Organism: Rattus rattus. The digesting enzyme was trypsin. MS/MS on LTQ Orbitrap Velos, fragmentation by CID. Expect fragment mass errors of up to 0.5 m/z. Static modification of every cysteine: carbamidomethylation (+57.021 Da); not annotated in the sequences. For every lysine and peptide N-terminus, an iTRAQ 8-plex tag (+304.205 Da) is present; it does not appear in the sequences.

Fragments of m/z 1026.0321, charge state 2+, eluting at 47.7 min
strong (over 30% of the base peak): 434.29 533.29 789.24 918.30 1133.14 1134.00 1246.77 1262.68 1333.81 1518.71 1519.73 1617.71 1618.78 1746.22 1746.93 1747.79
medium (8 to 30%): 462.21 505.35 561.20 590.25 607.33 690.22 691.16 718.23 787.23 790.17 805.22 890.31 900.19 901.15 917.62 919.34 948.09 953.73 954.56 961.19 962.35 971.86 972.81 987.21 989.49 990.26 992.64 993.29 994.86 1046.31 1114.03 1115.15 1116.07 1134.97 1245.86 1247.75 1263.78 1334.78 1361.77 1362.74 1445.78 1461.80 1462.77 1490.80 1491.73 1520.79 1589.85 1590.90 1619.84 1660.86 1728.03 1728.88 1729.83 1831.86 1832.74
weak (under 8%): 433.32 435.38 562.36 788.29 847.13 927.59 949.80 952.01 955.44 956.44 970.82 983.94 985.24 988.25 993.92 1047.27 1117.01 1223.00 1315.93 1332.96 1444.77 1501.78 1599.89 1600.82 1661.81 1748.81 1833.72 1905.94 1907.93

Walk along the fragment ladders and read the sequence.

A precursor at m/z 1026.0321 with charge 2+ means a neutral mass of 2050.050 Da.

For the y series, read from the C-terminus and start from water plus a proton (19.018):
y 462.21: +443.19 = a gap of unknown composition
y 561.20: +98.99 = V
y 690.22: +129.02 = E
y 789.24: +99.02 = V
y 918.30: +129.06 = E
y 1046.31: +128.01 = Q
y 1133.14: +86.83 = S
y 1246.77: +113.63 = L/I
y 1333.81: +87.04 = S
y 1461.80: +127.99 = Q
y 1518.71: +56.91 = G
y 1617.71: +99.00 = V
Taking the last y ion from MH+ leaves 433.35 = E with the terminal +304.21

Series: b; read from: N-terminus; start: a proton (1.007):
b1 434.29: +433.28 = E with the terminal +304.21
b2 533.29: +99.00 = V
b3 590.25: +56.96 = G
b4 718.23: +127.98 = Q
b5 805.22: +86.99 = S
b 1262.68: +457.46 = a gap of unknown composition
b 1361.77: +99.09 = V
b 1490.80: +129.03 = E
b 1589.85: +99.05 = V
b 1660.86: +71.01 = A
Step from the final b ion to the whole peptide (MH+ - H2O): 372.19 = maybe W + W

Result: EVGQSLSQEVEVA[372.19 Da], incomplete where a mass is shown. L stands for leucine or isoleucine, which have the same mass.

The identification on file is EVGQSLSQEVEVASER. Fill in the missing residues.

- SER: calculated 372.176, observed 372.19
Calculated mass 2050.049 Da; observed 2050.050 Da.

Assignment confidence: 99%
What each peak is: 1518.71 is y14; 1617.71 is y15; 1333.81 is y12; 434.29 is b1; 1519.73 is y14 13C; 1618.78 is y15 13C; 918.30 is y8; 1133.14 is y10; 533.29 is b2; 1246.77 is y11; 1262.68 is b9; 789.24 is y7; 690.22 is y6; 718.23 is b4; 1334.78 is y12 13C; 1490.80 is b11; 561.20 is y5; 1247.75 is y11 13C; 805.22 is b5; 462.21 is y4; 1361.77 is b10; 919.34 is y8 13C; 1046.31 is y9; 787.23 is b5-H2O; 1263.78 is b9 13C; 1589.85 is b12; 1491.73 is b11 13C; 590.25 is b3; 790.17 is y7 13C; 1461.80 is y13; 691.16 is y6 13C; 505.35 is a2; 890.31 is a6; 1660.86 is b13; 1362.74 is b10 13C; 1590.90 is b12 13C; 1599.89 is y15-H2O; 1661.81 is b13 13C; 1501.78 is y14-NH3; 1444.77 is y13-NH3; 435.38 is b1 13C; 1047.27 is y9 13C